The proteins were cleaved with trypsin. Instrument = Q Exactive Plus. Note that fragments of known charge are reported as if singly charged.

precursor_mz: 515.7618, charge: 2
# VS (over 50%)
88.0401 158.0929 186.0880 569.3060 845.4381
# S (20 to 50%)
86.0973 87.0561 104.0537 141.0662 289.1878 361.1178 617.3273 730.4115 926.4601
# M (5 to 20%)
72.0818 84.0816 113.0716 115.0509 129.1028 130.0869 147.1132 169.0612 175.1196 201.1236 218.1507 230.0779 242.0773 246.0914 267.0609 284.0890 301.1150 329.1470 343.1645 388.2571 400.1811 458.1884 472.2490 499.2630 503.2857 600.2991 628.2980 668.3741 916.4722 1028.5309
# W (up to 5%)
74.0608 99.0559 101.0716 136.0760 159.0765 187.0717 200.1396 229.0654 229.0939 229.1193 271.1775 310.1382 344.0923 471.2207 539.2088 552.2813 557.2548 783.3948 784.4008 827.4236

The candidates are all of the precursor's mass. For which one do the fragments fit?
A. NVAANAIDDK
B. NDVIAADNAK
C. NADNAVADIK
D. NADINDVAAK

Which one? D, NADINDVAAK.

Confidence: confident, 99%
Matched peaks: 72.0818 -> Imm-V; 84.0816 -> Imm-K-NH3; 86.0973 -> Imm-L/I; 87.0561 -> a1+; 88.0401 -> Imm-D; 129.1028 -> y1-H2O+; 130.0869 -> y1-NH3+; 147.1132 -> y1+; 158.0929 -> a2+; 159.0765 -> internal AD-CO; 169.0612 -> b2-NH3+; 186.0880 -> b2+; 187.0717 -> internal AD; 200.1396 -> y2-H2O+; 201.1236 -> y2-NH3+; 218.1507 -> y2+; 229.1193 -> internal DI; 230.0779 -> internal ND; 271.1775 -> y3-H2O+; 284.0890 -> b3-NH3+; 289.1878 -> y3+; 301.1150 -> b3+; 329.1470 -> internal NDV; 343.1645 -> internal DIN; 388.2571 -> y4+; 400.1811 -> internal NDVA; 458.1884 -> internal DIND; 503.2857 -> y5+; 600.2991 -> y6-NH3+; 617.3273 -> y6+; 730.4115 -> y7+; 827.4236 -> y8-H2O+; 845.4381 -> y8+; 916.4722 -> y9+